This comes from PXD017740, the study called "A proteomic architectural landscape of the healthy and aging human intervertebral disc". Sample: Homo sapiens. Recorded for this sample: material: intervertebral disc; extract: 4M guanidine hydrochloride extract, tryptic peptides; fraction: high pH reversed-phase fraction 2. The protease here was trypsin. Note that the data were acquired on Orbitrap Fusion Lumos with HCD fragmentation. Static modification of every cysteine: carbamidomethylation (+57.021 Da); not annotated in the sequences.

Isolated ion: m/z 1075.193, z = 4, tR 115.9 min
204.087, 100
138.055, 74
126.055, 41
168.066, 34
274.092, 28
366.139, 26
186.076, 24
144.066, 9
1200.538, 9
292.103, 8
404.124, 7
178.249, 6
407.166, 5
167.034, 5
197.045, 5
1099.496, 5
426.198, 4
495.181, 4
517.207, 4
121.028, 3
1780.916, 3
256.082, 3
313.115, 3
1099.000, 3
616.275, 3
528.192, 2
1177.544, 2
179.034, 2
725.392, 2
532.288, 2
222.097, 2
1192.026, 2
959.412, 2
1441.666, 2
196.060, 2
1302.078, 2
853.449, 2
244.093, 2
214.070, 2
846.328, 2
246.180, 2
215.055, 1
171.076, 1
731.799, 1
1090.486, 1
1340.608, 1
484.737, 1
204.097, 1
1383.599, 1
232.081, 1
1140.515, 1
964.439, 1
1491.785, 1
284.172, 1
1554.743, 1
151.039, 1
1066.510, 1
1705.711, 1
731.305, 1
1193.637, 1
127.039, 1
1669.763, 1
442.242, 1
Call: DQCIVDDITYNVNDTFHK, glycosylated (about 2101 Da of glycan, composition uncertain)
Confidence: good, 90%
Observed mass: 4296.743 Da
Ion assignments:
204.087, 100 = oxonium HexNAc
138.055, 74 = oxonium HexNAc fragment
126.055, 41 = n/a
168.066, 34 = oxonium HexNAc-2H2O
274.092, 28 = oxonium NeuAc-H2O
366.139, 26 = oxonium HexHexNAc
186.076, 24 = oxonium HexNAc-H2O
144.066, 9 = oxonium HexNAc fragment
1200.538, 9 = Y1++
292.103, 8 = oxonium NeuAc
404.124, 7 = b3
178.249, 6 = n/a
407.166, 5 = n/a
167.034, 5 = n/a
197.045, 5 = n/a
1099.496, 5 = Y0++ iso1
426.198, 4 = n/a
495.181, 4 = n/a
517.207, 4 = b4
121.028, 3 = n/a
1780.916, 3 = n/a
256.082, 3 = n/a
313.115, 3 = n/a
1099.000, 3 = Y0++
616.275, 3 = b5
528.192, 2 = oxonium Hex2HexNAc
1177.544, 2 = n/a
179.034, 2 = n/a
725.392, 2 = n/a
532.288, 2 = y4
222.097, 2 = n/a
1192.026, 2 = n/a
959.412, 2 = b8
1441.666, 2 = n/a
196.060, 2 = n/a
1302.078, 2 = Y2++
853.449, 2 = n/a
244.093, 2 = b2
214.070, 2 = n/a
846.328, 2 = b7
246.180, 2 = n/a
215.055, 1 = n/a
171.076, 1 = n/a
731.799, 1 = n/a
1090.486, 1 = n/a
1340.608, 1 = n/a
484.737, 1 = n/a
204.097, 1 = n/a
1383.599, 1 = n/a
232.081, 1 = n/a
1140.515, 1 = n/a
964.439, 1 = n/a
1491.785, 1 = n/a
284.172, 1 = y2
1554.743, 1 = n/a
151.039, 1 = n/a
1066.510, 1 = n/a
1705.711, 1 = n/a
731.305, 1 = b6
1193.637, 1 = n/a
127.039, 1 = n/a
1669.763, 1 = n/a
442.242, 1 = n/a